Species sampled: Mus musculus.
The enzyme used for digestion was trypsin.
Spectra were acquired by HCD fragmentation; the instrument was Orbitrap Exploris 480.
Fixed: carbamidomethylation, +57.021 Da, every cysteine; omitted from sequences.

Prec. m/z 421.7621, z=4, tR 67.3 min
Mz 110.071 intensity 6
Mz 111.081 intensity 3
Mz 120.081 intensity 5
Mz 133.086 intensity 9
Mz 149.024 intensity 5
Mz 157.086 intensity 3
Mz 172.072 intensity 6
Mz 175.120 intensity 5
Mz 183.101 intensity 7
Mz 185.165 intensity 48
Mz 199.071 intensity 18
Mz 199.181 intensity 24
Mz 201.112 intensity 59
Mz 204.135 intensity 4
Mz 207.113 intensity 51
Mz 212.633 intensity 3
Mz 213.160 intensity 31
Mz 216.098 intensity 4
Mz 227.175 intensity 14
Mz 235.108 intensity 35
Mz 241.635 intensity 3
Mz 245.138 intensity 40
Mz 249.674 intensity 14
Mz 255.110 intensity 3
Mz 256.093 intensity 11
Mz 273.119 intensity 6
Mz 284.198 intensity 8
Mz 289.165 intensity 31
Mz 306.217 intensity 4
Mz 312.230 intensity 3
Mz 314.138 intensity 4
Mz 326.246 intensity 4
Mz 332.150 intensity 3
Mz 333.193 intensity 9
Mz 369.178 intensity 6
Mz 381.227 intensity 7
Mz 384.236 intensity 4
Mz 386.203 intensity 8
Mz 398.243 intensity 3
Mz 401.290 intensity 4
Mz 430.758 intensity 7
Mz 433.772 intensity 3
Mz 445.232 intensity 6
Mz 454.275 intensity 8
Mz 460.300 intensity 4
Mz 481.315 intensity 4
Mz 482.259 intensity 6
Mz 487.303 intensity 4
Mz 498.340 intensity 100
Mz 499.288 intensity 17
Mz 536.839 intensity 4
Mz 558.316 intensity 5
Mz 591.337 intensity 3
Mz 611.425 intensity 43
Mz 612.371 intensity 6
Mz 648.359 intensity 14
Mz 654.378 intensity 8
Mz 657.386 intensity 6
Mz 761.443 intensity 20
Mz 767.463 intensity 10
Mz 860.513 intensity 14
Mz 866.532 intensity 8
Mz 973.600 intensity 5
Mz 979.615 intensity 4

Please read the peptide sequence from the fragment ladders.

For the precursor at m/z 421.7621 in charge state 4+, the neutral mass is 1683.019 Da.

The y-ion series, read from the C-terminus, with a start of 19.018 (water plus a proton):
y2 204.135: +185.117 = a gap consistent with G + K
y4 454.275: +250.140 = a gap consistent with H + L/I
y5 591.337: +137.062 = H
y6 648.359: +57.022 = G
y7 761.443: +113.084 = L/I
y8 860.513: +99.070 = V
y9 973.600: +113.087 = L/I
From the last y ion up to MH+: 710.43 = a gap, left open

b series read N-terminus first; origin at a proton (1.007):
b2 227.175: +226.168 = tentatively L/I + L/I
b3 284.198: +57.023 = G
b4 398.243: +114.045 = N
b5 499.288: +101.045 = T
b6 612.371: +113.083 = L/I

Given the precursor mass, the b ion at 612.371 and the y ion at 973.600 break bonds that are 99.06 apart: V

Reading, N- to C-terminus: <gap 226.168>GNTLVLVLGH<gap 250.140><gap 185.117> (unresolved stretches are given as masses). Leu and Ile weigh the same, so both are written L.

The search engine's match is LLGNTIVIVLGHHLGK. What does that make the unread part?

Gap 226.168 -> LL (226.168)
Gap 250.140 -> HL (250.143)
Gap 185.117 -> GK (185.116)
The peptide's calculated mass is 1683.020 Da.

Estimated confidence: high
Peak identities: 204.14 is y2; 454.28 is y4; 591.34 is y5; 648.36 is y6; 761.44 is y7; 381.23 is y7^2+; 860.51 is y8; 430.76 is y8^2+; 973.60 is y9; 487.30 is y9^2+; 536.84 is y10^2+; 227.18 is b2; 284.20 is b3; 398.24 is b4; 499.29 is b5; 612.37 is b6; 482.26 is b5-NH3; 199.18 is a2; 255.11 is GNT-H2O internal; 273.12 is GNT internal; 312.23 is VIV internal; 326.25 is IVI internal; 332.15 is GHH internal; 386.20 is LGNT internal; 445.23 is LGHH internal; 110.07 is immonium H